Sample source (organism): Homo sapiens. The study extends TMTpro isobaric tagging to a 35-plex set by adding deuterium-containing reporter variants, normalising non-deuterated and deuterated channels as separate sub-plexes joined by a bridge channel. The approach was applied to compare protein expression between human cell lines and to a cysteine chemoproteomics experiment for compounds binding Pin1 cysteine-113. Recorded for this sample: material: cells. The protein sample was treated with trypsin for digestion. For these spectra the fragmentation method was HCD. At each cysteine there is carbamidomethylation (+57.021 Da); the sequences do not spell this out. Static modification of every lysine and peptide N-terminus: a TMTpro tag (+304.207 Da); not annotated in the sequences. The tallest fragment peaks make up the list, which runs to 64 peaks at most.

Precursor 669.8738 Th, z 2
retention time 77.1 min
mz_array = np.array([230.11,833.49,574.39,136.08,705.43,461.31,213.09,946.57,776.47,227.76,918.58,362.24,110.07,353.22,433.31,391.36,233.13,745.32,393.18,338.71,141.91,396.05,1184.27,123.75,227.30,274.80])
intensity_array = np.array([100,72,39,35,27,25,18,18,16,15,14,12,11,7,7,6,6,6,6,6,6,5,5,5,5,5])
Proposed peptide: GVLMAGLYPN
Match confidence: firm, 99%
Other possibilities: none
Theoretical neutral mass: 1337.7338 Da
Precursor mass error: -0.6 ppm
Source protein: ATP-dependent RNA helicase DHX30 (DHX30, Q7L2E3)
Taxon: Homo sapiens
Peptide ends: one end was not made by the enzyme
Identified fragments:
mz,ion
136.08,Imm-Y
213.09,y2-17
230.11,y2
362.24,b1
393.18,y3
433.31,a2
461.31,b2
574.39,b3
705.43,b4
776.47,b5
833.49,b6
918.58,a7
946.57,b7